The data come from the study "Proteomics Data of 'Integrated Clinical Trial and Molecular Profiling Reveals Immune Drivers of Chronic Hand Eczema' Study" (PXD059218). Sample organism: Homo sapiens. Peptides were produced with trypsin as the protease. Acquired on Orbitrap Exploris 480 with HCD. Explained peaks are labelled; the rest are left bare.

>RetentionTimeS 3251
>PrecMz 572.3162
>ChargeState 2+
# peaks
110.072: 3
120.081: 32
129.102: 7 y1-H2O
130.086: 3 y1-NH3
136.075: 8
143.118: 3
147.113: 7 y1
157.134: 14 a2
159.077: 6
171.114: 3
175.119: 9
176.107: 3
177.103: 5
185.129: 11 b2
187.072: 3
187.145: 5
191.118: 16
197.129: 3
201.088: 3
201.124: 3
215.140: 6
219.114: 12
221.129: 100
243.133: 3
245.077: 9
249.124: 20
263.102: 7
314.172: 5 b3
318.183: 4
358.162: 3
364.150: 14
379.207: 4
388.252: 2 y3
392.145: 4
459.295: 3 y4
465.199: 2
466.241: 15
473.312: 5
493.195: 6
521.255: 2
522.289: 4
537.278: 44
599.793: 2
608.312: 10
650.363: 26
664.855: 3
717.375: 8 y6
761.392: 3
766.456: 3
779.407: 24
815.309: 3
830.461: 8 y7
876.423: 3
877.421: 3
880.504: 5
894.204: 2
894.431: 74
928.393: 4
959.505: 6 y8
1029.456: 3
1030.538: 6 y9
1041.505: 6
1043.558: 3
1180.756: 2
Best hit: LAELEEALQK
Confidence in the match: strong
Alternative assignments: none
Modified residues: none
Molecular formula: C50H86N12O18
Monoisotopic mass: 1142.6183 Da
Error: -0.4 ppm
Bond coverage: 7 of 9
Source protein: Keratin, type II cytoskeletal 5 (KRT5, P13647)
Organism: Homo sapiens
Neutral mass: 1142.618 Da
Looks chimeric with: TFDEIASGFR, charge 2, m/z 571.78; its peaks: y1 175.119, b2 249.124, b3 364.150, y3 379.207, y4 466.241, b4 493.195, y5 537.278, y6 650.363, y7 779.407, y8 894.431, y9 1041.505